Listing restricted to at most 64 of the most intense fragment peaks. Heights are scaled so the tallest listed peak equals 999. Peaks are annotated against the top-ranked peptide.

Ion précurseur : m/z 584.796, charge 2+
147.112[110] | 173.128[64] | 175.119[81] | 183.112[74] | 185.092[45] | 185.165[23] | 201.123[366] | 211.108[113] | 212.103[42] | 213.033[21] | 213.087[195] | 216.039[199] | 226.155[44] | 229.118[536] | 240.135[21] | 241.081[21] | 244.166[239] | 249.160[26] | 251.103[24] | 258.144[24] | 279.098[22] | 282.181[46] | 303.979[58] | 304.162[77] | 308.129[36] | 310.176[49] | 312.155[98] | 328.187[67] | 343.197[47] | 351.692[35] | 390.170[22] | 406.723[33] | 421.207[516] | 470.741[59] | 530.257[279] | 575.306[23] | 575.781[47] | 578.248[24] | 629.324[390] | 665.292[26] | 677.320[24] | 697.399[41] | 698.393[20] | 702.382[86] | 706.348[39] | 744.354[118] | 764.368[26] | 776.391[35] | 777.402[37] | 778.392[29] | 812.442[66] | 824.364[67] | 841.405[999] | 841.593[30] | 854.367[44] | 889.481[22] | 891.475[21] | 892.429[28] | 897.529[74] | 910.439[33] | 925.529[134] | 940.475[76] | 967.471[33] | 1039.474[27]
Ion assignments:
175.119: y1
304.162: y2
530.257: y4
629.324: y5
744.354: y6
841.405: y7
421.207: y7^2
940.475: y8
470.741: y8^2
229.118: b2
328.187: b3
211.108: b2-H2O
310.176: b3-H2O
201.123: a2
185.092: internal PD-CO
213.087: internal PD
312.155: internal VPD
Top candidate: EVVPDVPEER
Certainty: 99%
Calculated monoisotopic mass: 1167.5772 Da
Matched intensity: 64%
Bonds covered: 7 of 9
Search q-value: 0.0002
From protein: Microtubule associated protein 1A (MAP1A, A0A3Q1M9Z4)
Measured neutral mass: 1167.577 Da
Residues the ladder does not order: E1-V2, P7-E8

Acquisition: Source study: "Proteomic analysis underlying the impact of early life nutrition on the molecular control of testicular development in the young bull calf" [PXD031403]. This one is from Bos taurus. Sample details: material: testes parenchyma. The digestion used trypsin. Data were collected with HCD fragmentation on Q Exactive.